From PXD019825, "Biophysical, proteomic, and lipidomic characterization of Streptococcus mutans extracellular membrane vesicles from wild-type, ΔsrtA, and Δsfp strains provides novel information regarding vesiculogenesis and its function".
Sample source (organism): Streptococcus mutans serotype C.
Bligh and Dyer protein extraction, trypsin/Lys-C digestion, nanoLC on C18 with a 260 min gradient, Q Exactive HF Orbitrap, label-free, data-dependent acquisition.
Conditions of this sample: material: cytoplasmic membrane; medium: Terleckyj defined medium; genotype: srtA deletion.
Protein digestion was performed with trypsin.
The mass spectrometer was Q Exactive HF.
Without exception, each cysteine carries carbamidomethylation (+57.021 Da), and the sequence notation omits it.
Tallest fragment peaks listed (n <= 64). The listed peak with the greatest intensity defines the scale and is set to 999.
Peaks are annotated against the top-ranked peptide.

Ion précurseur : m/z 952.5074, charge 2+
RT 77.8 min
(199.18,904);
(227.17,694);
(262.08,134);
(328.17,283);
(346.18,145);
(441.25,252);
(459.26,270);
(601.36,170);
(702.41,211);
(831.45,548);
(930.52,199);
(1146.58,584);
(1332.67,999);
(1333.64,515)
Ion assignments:
- 601.36: y6
- 702.41: y7 +T
- 831.45: y8 +E
- 930.52: y9 +V
- 1146.58: y11 +SE
- 1332.67: y13 +GE
- 227.17: b2 +LI
- 459.26: b4 +MT
- 441.25: b4-H2O
- 199.18: a2
- 328.17: internal IMT-H2O
- 346.18: internal IMT
Sequence: LIMTLGESEVETGQVAVK (90%)
Theoretical neutral mass: 1902.9972 Da
Precursor error: +1.6 ppm
Share of listed intensity explained: 89%
From protein: Histidine--tRNA ligase (hisS, Q8CWW2)
Taxon: Streptococcus mutans
Neutral mass: 1903.000 Da
Order not fixed by the main ion series: M3-T4, G6-E7, S8-E9, G13-K18